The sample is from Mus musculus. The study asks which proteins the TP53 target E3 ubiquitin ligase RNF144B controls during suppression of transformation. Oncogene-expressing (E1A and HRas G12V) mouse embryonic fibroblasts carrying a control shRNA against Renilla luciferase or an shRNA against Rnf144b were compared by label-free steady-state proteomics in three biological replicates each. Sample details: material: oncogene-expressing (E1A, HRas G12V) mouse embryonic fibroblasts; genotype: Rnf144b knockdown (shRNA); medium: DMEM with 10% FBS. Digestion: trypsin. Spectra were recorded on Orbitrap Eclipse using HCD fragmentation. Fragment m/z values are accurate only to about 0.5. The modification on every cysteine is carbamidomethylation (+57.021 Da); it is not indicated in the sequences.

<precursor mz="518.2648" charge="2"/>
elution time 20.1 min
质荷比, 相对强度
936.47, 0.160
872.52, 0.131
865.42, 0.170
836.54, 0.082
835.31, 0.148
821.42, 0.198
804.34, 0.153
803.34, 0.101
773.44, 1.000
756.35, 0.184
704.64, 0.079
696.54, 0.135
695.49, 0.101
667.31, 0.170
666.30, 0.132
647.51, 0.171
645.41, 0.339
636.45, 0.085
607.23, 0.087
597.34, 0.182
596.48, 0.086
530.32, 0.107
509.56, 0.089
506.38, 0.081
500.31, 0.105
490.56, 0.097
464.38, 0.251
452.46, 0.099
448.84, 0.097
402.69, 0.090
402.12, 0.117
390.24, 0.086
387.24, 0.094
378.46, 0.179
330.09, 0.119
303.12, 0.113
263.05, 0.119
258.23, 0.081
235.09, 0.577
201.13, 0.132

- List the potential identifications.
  {"YVQDNLQR": "98%"}

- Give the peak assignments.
  y6: 773.44
a2: 235.09
y5: 645.41
y6-NH3: 756.35
y7: 872.52
b2: 263.05
y2: 303.12
y4: 530.32
y6++: 387.24
p-H2O++: 509.56
b4: 506.38

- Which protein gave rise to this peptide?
  Methionine synthase reductase (Mtrr, Q8C1A3), residues 622 to 629.

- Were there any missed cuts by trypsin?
  Missed sites: 0.